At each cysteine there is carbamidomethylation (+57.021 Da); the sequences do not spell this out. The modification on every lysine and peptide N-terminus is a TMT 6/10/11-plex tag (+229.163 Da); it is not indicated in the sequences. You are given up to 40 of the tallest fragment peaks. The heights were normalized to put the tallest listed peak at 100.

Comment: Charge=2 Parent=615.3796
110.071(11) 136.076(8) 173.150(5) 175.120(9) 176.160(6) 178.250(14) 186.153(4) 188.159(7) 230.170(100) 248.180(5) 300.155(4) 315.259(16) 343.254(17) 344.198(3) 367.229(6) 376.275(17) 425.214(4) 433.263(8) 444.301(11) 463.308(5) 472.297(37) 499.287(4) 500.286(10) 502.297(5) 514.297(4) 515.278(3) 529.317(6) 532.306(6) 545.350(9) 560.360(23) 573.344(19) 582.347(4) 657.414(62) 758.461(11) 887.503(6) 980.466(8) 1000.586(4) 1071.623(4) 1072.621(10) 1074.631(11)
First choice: LETPPSK (very strong, 99%)
Modifications: only the fixed ones
Elemental formula: C50[13C]8H98N10[15N]2O16
Calculated monoisotopic mass: 1228.7433 Da
Matched intensity: 66%
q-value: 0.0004
Protein match: Nuclear pore complex protein Nup214 (NUP214, P35658)
Species: Homo sapiens
Residues the ladder does not order: none
Assigned peaks: intact tag 230.170; a1 315.259; b1 343.254; y1 376.275; a2 444.301; y2 463.308; b2 472.297; a3 545.350; y3 560.360; b3 573.344; y4 657.414; y5 758.461; y6 887.503

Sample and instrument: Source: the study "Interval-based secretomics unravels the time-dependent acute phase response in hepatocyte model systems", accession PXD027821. The specimen is from Homo sapiens. Secretomes dried, processed by SP3, digested with trypsin/LysC, TMT-labelled, pooled, high-pH reversed-phase fractionated into 8 fractions; nanoLC C18 50 cm, DDA on Q Exactive Plus or Orbitrap Fusion Lumos. Sample details: material: secretome (cell culture supernatant). Proteolysis was carried out with trypsin.